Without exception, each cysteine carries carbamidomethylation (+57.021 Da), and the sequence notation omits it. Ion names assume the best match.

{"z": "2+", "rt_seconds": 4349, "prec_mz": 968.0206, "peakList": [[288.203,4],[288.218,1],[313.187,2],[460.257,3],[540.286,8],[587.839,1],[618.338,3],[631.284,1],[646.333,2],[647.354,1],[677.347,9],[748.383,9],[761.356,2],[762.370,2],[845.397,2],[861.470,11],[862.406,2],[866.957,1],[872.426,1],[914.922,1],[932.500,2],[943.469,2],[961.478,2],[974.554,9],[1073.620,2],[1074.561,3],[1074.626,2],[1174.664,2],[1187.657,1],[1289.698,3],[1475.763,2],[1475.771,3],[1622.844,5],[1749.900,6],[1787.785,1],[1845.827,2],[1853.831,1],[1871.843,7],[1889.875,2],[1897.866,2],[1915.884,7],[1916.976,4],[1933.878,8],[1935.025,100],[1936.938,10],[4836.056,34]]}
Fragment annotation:
288.203: y2 +LR
540.286: y4 +HD
677.347: y5 +H
748.383: y6 +A
861.470: y7 +L
974.554: y8 +I
1174.664: y10 +SI
587.839: y10²⁺
1289.698: y11 +D
1475.771: y12 +W
1622.844: y13 +F
932.500: y15²⁺ +LK
866.957: y14-H2O²⁺
Best match: ALKFWDSIILAHHDLR [90%]
Elemental formula: C91H139N25O22
Calculated monoisotopic mass: 1934.0527 Da
Matched intensity: 23%
Bonds covered: 11 of 15
Source protein: Peptidase M60 domain-containing protein (XAT740_LOCUS6137, A0A813X1X7)
Order not shown by the fragments: L2-K3, S7-I8, H13-D14, L15-R16

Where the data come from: Source organism: Adineta vaga. Conditions of this sample: material: whole animal soluble protein extract. Peptides were produced with trypsin as the protease. The instrument used was timsTOF Pro.